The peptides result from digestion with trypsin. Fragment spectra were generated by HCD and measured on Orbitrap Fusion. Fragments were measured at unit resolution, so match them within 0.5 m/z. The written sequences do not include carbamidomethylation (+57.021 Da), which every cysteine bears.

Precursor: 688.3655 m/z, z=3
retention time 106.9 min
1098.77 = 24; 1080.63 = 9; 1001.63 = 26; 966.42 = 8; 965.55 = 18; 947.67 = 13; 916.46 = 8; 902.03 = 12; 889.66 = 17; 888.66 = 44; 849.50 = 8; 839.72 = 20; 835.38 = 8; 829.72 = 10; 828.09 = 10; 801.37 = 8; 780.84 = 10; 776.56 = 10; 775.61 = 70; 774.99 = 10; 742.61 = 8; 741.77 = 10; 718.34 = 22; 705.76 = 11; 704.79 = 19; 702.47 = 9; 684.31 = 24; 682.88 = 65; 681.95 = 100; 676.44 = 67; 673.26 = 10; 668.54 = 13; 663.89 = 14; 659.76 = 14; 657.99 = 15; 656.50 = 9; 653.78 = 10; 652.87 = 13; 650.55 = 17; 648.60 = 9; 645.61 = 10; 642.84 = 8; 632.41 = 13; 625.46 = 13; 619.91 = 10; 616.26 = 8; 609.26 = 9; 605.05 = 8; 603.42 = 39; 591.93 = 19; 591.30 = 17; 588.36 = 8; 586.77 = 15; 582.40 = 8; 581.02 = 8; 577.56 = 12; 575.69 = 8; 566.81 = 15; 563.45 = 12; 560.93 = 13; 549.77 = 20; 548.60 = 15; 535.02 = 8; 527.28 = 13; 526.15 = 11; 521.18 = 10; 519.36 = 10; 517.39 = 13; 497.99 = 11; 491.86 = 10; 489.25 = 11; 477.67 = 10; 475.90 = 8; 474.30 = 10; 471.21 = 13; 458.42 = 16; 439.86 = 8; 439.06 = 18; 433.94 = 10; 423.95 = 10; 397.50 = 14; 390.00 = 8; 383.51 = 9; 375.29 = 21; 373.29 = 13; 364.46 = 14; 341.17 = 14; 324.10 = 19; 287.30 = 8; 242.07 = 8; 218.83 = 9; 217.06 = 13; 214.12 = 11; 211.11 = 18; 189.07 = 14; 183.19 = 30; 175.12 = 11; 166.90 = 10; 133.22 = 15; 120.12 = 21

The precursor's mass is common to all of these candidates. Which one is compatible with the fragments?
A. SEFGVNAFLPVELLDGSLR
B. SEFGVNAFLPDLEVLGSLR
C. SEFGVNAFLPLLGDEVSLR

Candidate C: SEFGVNAFLPLLGDEVSLR. The number of matched b and y ions is 10 for A, 9 for B and 14 for C.

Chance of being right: 99%
Ion assignments:
immonium F 120.12
y1 175.12
b2 217.06
y3 375.29
y4 or b9-H2O^2+ 474.30
b11^2+ 588.36
y5 603.42
y6 718.34
y7 775.61
y7 13C 776.56
b17^2+ or y8 888.66
b9 965.55
b9 13C 966.42
y9 1001.63
y10 1098.77